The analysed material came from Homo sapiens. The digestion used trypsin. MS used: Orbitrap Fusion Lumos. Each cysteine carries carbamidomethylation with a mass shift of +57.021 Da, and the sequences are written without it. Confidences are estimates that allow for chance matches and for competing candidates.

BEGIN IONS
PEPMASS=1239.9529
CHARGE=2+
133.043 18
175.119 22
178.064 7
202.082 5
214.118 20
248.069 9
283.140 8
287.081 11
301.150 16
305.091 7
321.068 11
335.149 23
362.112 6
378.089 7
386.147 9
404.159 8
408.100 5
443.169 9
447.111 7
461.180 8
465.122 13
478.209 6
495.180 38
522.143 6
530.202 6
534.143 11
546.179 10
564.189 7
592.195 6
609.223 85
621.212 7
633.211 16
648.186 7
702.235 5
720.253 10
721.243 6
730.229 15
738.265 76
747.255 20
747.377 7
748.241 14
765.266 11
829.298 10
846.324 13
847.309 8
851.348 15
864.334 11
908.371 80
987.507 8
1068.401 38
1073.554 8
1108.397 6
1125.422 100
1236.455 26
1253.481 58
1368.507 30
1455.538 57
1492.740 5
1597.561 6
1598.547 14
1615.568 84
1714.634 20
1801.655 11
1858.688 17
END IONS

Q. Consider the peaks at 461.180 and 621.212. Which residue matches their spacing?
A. Gap 160.032: cysteine (C) with carbamidomethylation, residue mass 160.031.

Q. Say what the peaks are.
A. 175.119 y1 +R | 335.149 y2 +C | 495.180 y3 +C | 609.223 y4 +N | 738.265 y5 +E | 851.348 y6 +L | 908.371 y7 +G | 1068.401 y8 +C | 1125.422 y9 +G | 1253.481 y10 +Q | 1368.507 y11 +D | 1455.538 y12 +S | 1615.568 y13 +C | 1714.634 y14 +V | 1801.655 y15 +S | 1858.688 y16 +G | 214.118 b2 +VN | 301.150 b3 +S | 461.180 b4 +C | 621.212 b5 +C | 765.266 b7 +GS | 864.334 b8 +V | 592.195 y4-17 | 720.253 y5-18 | 721.243 y5-17 | 1108.397 y9-17 | 1236.455 y10-17 | 1597.561 y13-18 | 1598.547 y13-17 | 283.140 b3-18 | 443.169 b4-18 | 747.255 b7-18 | 748.241 b7-17 | 846.324 b8-18 | 847.309 b8-17 | 202.082 internal NS | 248.069 internal SC | 287.081 internal CGS-18 | 305.091 internal CGS | 321.068 internal CC | 362.112 internal NSC | 378.089 internal CCG | 404.159 internal CGSV | 408.100 internal SCC | 465.122 internal SCCG | 522.143 internal NSCC | 133.043 immonium C(cam)

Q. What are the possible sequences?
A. VNSCCGSVCSDQGCGLENCCR
Confidence: 0.99

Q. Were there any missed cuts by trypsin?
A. No, none.

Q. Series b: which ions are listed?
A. b2, b3, b4, b5, b7 and b8.

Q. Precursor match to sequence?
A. The m/z calculates to 1239.9527, so the error is +0.1 ppm.

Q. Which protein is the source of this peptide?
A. Keratin-associated protein 4-2 (KRTAP4-2, Q9BYR5), residues 2 to 22 (shared; other genes: 2).